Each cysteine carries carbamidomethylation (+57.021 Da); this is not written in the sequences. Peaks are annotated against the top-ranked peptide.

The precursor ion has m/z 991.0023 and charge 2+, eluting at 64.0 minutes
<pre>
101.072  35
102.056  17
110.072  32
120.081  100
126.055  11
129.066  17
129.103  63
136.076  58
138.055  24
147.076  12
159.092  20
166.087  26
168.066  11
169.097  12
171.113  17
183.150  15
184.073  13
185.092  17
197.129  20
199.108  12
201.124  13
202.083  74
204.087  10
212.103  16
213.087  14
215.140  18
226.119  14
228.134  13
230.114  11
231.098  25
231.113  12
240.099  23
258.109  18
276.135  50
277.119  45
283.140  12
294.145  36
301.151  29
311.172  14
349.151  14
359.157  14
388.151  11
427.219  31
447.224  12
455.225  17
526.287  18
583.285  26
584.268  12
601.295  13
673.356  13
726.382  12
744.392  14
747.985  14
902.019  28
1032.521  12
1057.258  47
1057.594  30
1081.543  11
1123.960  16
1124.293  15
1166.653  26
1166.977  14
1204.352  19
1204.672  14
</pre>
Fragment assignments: 166.09 is y1; 294.15 is y2; 202.08 is b2; 301.15 is b3; 601.30 is b6; 276.14 is y2-H2O; 277.12 is y2-NH3; 184.07 is b2-H2O; 283.14 is b3-H2O; 583.29 is b6-H2O; 584.27 is b6-NH3; 359.16 is int TEQ; 427.22 is int PSIE; 447.22 is int EVFA; 526.29 is int PSIEV; 673.36 is int PSIEVF; 101.07 is Q immonium; 102.06 is E immonium; 120.08 is F immonium
Peptide call: SNVQTAPSIEVFALTEQF (90%)
Modified residues: none
Calculated mass: 1979.9840 Da
Termini: one end was not made by the enzyme

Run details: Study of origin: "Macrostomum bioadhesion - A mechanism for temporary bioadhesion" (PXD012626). Biological source: Macrostomum lignano. Experimental condition: strain: DV1; material: tail tissue; extract: deglycosylated. The protease here was Lys-N. Fragmentation: HCD; instrument: Q Exactive.